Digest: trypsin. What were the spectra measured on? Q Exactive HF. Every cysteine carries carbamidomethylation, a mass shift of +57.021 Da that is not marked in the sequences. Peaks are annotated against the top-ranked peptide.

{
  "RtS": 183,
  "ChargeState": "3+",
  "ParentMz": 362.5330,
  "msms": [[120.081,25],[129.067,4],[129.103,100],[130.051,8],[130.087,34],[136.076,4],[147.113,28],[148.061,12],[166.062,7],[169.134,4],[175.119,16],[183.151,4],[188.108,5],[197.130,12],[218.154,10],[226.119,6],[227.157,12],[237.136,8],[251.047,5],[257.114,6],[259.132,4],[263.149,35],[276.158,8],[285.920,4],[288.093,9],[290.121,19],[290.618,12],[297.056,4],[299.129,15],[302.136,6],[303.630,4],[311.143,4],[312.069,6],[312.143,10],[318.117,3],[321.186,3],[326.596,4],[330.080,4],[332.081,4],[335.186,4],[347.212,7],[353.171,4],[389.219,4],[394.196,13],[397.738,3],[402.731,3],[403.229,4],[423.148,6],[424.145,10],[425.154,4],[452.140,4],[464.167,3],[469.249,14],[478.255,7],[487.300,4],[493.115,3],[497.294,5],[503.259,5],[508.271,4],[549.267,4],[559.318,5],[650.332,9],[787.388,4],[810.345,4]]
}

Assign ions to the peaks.
| m/z | ion |
|---|---|
| 147.113 | y1 |
| 218.154 | y2 |
| 389.219 | y4 |
| 503.259 | y5 |
| 650.332 | y6 |
| 787.388 | y7 |
| 394.196 | y7++ |
| 129.103 | y1-H2O |
| 130.087 | y1-NH3 |
| 120.081 | Imm-F |

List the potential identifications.
AKVHFNNGAK
Confidence in the match: 99%

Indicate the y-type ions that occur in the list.
y1, y2, y4, y5, y6 and y7.

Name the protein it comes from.
Glyceraldehyde-3-phosphate dehydrogenase (GAPDH, A0A4Y5WRP7), residues 58 to 67.

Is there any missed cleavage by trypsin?
The chain stayed uncut after K2, which makes 1.